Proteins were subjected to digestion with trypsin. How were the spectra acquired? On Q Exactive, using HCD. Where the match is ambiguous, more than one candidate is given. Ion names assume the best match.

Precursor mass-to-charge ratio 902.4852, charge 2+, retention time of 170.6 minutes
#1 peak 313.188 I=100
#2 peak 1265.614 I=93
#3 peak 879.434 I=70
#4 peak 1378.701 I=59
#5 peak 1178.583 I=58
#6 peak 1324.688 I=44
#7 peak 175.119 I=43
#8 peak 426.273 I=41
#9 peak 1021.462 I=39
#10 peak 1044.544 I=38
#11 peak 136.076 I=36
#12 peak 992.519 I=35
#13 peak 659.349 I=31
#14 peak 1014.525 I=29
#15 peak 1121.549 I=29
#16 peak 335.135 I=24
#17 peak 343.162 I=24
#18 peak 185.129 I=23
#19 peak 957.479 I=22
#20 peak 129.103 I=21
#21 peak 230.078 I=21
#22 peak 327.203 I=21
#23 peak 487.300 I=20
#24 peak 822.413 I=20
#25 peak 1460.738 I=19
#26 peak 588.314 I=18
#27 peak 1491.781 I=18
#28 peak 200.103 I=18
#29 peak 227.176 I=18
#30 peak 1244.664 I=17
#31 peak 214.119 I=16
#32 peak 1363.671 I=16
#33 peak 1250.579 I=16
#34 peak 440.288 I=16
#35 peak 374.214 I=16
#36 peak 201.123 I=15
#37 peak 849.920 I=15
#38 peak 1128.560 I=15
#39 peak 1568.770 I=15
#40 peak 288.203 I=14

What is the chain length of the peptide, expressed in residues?
It has 17 residues.

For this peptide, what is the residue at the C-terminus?
Arginine, written R.

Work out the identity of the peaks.
y1 +R (175.119), y3 +AQ (374.214), y4 +I (487.300), y6 +GD (659.349), y7 +Y (822.413), y8 +G (879.434), y9 +L (992.519), y11 +GE (1178.583), y12 +S (1265.614), y13 +L (1378.701), y14 +I (1491.781), b2 +IA (185.129), b3 +Q (313.188), b4 +I (426.273), int AQ (200.103), int LS (201.123), int IL (227.176), Y immonium (136.076)

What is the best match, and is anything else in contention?
1) IAQILSGELGYGDIAQR (prob. 0.99)

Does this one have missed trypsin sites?
No, none.

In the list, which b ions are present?
b2, b3 and b4.